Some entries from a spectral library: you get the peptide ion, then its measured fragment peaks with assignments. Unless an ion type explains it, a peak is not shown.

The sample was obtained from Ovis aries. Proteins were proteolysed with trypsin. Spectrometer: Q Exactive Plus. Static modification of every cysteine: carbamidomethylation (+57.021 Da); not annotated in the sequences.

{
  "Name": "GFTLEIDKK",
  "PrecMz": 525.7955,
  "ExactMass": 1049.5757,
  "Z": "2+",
  "x": [177.102,120.081,129.102,86.097,275.207,187.144,205.097,84.081,215.139,632.360,306.144,244.129,147.113,288.134,390.234,846.492,745.444,503.319,243.134,74.061,344.181,373.224,130.086,614.351,197.128,257.197,84.045,340.150,102.055,357.213,358.161,471.245,249.123,401.219,258.181,530.259,101.108,486.253,221.128,423.750,225.123,326.171,372.225,485.308,414.744],
  "I": [999,668,465,428,404,323,315,292,250,242,187,183,172,164,159,156,154,148,132,130,129,118,99,79,69,67,67,48,42,40,39,32,31,30,28,27,26,25,25,25,24,24,22,18,18],
  "assignment": ["a2","imm. F","y1-H2O","imm. L/I","y2","internal TL-CO","b2","imm. K-NH3","internal TL","y5","b3","internal DK","y1","b3-H2O","y3","y7","y6","y4","internal LE","imm. T","internal TLE","y6 2+","y1-NH3","y5-H2O","internal TL-H2O","y2-H2O","imm. E-H2O","internal EID-H2O","imm. E","internal IDK","internal EID","internal LEID","internal FT","b4-H2O","y2-NH3","b5-H2O","imm. K","internal EIDK","internal FT-CO","y7 2+","internal LE-H2O","internal TLE-H2O","y3-H2O","y4-H2O","y7-H2O 2+"]
}
Certainty: 0.99